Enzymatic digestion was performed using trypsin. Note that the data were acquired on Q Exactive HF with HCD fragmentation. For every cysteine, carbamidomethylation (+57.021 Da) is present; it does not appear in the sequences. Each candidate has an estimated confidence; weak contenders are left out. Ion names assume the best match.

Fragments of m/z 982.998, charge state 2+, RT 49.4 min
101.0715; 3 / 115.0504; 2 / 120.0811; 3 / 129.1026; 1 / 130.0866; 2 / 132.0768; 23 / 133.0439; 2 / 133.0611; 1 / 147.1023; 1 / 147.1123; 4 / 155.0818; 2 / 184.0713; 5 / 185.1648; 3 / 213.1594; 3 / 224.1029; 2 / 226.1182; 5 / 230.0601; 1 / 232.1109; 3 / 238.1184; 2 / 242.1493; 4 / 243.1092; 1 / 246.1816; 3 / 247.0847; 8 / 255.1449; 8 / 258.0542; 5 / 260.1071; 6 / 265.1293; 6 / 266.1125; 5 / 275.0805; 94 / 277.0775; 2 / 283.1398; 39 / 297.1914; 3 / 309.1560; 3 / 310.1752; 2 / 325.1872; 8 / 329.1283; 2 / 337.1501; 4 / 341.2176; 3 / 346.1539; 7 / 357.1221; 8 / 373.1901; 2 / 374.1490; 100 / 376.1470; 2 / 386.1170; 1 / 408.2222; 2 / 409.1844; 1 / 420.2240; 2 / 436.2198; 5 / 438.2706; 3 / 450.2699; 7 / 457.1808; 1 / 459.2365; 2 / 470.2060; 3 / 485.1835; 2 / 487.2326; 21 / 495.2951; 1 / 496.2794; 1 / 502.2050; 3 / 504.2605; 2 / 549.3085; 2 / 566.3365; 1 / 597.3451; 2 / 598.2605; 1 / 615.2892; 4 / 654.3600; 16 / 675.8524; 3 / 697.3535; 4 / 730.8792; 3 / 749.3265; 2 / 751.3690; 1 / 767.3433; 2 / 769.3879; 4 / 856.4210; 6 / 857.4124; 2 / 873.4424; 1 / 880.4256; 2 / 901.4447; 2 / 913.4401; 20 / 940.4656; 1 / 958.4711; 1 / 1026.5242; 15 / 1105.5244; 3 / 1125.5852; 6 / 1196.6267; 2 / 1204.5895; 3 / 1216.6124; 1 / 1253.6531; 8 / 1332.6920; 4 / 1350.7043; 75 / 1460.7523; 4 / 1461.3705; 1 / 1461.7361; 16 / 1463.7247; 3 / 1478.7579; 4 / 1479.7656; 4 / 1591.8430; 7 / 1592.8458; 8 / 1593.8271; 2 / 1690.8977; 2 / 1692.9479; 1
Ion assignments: y1 +K 147.1123, y2 +V 246.1816, y4 +GF 450.2699, y5 +F 597.3451, y6 +G 654.3600, y7 +D 769.3879, y8 +S 856.4210, y9 +G 913.4401, y10 +I 1026.5242, y11 +V 1125.5852, y13 +GA 1253.6531, y14 +P 1350.7043, y14^2 675.8524, y15 +Q 1478.7579, y16 +I 1591.8430, y17 +V 1690.8977, b2 +NC 275.0805, b3 +V 374.1490, b4 +I 487.2326, b5 +Q 615.2892, y1-H2O 129.1026, y1-NH3 130.0866, y14-H2O 1332.6920, y15-H2O 1460.7523, y15-NH3 1461.7361, y15-H2O^2 730.8792, b2-NH3 258.0542, b3-NH3 357.1221, b4-NH3 470.2060, b5-NH3 598.2605, a2 247.0847, a3 346.1539, a4 459.2365, int. PG 155.0818, int. VI-CO 185.1648, int. VI 213.1594, int. QP 226.1182, int. CV-CO 232.1109, int. IQ 242.1493, int. CV 260.1071, int. QPG 283.1398, int. PGAV 325.1872, int. VIQ 341.2176, int. CVI 373.1901, int. GFGF 409.1844, int. VIQP 438.2706, int. PGAVIG 495.2951, Imm-Q 101.0715, Imm-F 120.0811, Imm-C(cam) 133.0439, y15 iso1 1479.7656, y16 iso1 1592.8458
Assignment: NCVIQPGAVIGSDGFGFVK - near certain
Modified residues: only the fixed ones
Calculated monoisotopic mass: 1963.9826 Da
Intensity explained: 81%
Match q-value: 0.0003